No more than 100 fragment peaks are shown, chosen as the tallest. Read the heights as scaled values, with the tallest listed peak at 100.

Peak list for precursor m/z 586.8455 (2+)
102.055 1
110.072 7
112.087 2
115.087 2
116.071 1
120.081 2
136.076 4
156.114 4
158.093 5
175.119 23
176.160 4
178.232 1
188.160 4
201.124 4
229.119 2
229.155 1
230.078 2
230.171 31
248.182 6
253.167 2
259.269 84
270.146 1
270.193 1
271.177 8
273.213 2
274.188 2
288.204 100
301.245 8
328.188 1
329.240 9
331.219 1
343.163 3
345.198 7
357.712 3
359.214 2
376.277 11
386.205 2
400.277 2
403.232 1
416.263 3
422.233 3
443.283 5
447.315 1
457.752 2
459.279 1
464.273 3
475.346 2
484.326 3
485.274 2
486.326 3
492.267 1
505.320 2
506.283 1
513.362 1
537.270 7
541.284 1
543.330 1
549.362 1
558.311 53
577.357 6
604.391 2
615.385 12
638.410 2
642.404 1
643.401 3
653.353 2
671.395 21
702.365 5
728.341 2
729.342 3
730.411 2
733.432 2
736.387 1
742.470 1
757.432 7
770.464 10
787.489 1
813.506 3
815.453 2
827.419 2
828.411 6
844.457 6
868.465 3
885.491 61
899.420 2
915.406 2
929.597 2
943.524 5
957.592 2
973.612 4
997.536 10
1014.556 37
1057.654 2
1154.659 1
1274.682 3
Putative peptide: (tmt)-VNDIVDLR - high
Molecular formula: C48[13C]4H90N13[15N]O16
Calculated monoisotopic mass: 1171.6764 Da
Mass error: +0.1 ppm
Backbone bonds with an ion: 7 of 7
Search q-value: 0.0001
Observed mass: 1171.676 Da
Order not fixed by the main ion series: none
Peaks accounted for: Imm-R-NH3 at 112.087, y1-NH3 at 158.093, y1 at 175.119, internal DI-CO at 201.124, internal DI at 229.119, internal ND at 230.078, tag ion at 230.171, y2-H2O at 270.193, y2-NH3 at 271.177, y2 at 288.204, a1 at 301.245, internal DIV at 328.188, b1 at 329.240, internal NDI at 343.163, y3-NH3 at 386.205, y3 at 403.232, b2 at 443.283, y4-NH3 at 485.274, b3-NH3 at 541.284, b3 at 558.311, y5 at 615.385, a4 at 643.401, b4 at 671.395, y6 at 730.411, a5 at 742.470, b5 at 770.464, y7 at 844.457, b6-NH3 at 868.465, b6 at 885.491

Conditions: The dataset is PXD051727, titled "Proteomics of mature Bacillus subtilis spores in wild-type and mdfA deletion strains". The sample is from Bacillus subtilis PY79. Recorded for this sample: strain: PY79; material: mature spores; extract: high pH reversed-phase peptide fraction; fraction: 3. The digesting enzyme was trypsin. Data acquired on Orbitrap Fusion.